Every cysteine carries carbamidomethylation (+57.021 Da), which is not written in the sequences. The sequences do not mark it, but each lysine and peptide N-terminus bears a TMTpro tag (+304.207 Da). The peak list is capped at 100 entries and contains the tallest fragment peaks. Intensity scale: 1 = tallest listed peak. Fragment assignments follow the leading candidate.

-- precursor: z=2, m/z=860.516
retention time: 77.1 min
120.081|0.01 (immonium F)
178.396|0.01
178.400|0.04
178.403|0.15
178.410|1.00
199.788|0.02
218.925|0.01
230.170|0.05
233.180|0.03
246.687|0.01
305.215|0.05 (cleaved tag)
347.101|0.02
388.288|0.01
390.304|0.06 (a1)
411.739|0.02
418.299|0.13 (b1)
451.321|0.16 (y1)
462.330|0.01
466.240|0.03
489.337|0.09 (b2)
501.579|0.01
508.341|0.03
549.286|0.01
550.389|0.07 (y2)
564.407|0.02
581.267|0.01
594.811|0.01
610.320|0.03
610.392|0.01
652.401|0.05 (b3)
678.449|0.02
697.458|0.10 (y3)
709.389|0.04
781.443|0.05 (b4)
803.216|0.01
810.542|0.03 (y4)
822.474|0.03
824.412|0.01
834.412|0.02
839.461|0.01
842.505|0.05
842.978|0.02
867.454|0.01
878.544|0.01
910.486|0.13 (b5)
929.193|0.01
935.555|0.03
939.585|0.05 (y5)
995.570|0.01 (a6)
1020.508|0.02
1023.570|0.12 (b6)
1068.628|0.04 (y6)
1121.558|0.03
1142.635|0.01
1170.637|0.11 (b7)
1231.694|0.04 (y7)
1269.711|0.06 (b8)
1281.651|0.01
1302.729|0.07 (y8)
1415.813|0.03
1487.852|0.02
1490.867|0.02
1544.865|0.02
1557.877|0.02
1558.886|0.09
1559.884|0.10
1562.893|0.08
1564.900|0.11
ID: IAYEEIFVK
Match confidence: 99%
Alternative assignments: none
Mods: only the fixed ones; Elemental formula: C70[13C]14H132N12[15N]4O21; Share of listed intensity explained: 37%; Bond coverage: 8 of 8; Neutral mass: 1719.017 Da; Stretches of unproven order: none

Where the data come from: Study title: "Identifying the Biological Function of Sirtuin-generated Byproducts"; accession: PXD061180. The biological source of the sample is Homo sapiens. Peptides were produced with trypsin as the protease. Peptides were fragmented with HCD and the spectra were recorded on Orbitrap Fusion Lumos.